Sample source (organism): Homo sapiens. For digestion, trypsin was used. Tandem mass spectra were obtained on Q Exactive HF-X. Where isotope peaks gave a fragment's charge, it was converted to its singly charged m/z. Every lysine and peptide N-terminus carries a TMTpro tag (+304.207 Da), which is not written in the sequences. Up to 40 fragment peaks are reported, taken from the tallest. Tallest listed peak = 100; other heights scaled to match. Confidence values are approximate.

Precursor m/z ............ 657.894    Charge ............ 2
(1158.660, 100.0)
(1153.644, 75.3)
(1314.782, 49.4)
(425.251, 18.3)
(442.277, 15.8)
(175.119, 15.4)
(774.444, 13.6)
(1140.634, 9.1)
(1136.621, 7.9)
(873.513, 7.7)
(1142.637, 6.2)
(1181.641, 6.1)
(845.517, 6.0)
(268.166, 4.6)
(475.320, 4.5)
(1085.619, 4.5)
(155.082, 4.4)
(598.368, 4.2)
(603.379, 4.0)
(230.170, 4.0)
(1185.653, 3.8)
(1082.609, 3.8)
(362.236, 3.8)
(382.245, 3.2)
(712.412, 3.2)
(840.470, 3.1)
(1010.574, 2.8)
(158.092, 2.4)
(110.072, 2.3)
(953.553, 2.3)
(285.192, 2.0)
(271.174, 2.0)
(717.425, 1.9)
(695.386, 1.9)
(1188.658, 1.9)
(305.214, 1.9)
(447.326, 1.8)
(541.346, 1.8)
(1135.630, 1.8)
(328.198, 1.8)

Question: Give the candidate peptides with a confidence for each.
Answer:
- GLQNGVPGLR (prob. 99%)

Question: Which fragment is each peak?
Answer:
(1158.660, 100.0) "?"
(1153.644, 75.3) "?"
(1314.782, 49.4) "parent"
(425.251, 18.3) "y(4)-NH3"
(442.277, 15.8) "y(4)"
(175.119, 15.4) "y(1)"
(774.444, 13.6) "b(5)"
(1140.634, 9.1) "?"
(1136.621, 7.9) "?"
(873.513, 7.7) "b(6)"
(1142.637, 6.2) "?"
(1181.641, 6.1) "?"
(845.517, 6.0) "a(6)"
(268.166, 4.6) "internal PGL"
(475.320, 4.5) "b(2)"
(1085.619, 4.5) "?"
(155.082, 4.4) "?"
(598.368, 4.2) "y(6)"
(603.379, 4.0) "b(3)"
(230.170, 4.0) "?"
(1185.653, 3.8) "?"
(1082.609, 3.8) "?"
(362.236, 3.8) "b(1)"
(382.245, 3.2) "?"
(712.412, 3.2) "y(7)"
(840.470, 3.1) "y(8)"
(1010.574, 2.8) "?"
(158.092, 2.4) "y(1)-NH3"
(110.072, 2.3) "?"
(953.553, 2.3) "y(9)"
(285.192, 2.0) "?"
(271.174, 2.0) "y(5)²⁺"
(717.425, 1.9) "b(4)"
(695.386, 1.9) "y(7)-NH3"
(1188.658, 1.9) "?"
(305.214, 1.9) "cleaved tag"
(447.326, 1.8) "a(2)"
(541.346, 1.8) "y(5)"
(1135.630, 1.8) "?"
(328.198, 1.8) "y(3)-NH3"

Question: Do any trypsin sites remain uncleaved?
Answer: No, none.

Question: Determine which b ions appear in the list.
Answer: b1, b2, b3, b4, b5 and b6.

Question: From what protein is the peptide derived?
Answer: L-2-hydroxyglutarate dehydrogenase, mitochondrial (L2HGDH, Q9H9P8), residues 156 to 165.